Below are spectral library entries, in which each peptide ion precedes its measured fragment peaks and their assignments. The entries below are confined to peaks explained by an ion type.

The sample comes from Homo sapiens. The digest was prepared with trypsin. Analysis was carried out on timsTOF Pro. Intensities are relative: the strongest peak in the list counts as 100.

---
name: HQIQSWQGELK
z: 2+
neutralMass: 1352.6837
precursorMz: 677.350
ions:
  249.103: 10  # b2-17
  260.197: 9  # y2
  266.128: 15  # b2
  454.723: 8  # b7^2
  507.266: 10  # b4
  535.781: 100  # y9-18^2
  547.755: 12  # b9^2
  557.295: 11  # y5-17
  574.317: 12  # y5
  576.289: 8  # b5-18
  594.300: 32  # b5
  599.810: 8  # y10-18^2
  760.405: 9  # y6
  780.380: 9  # b6
  830.394: 11  # y7-17
  847.431: 25  # y7
  908.437: 10  # b7
  975.496: 23  # y8
  1070.549: 71  # y9-18
  1088.573: 57  # y9
How sure: near certain, 99%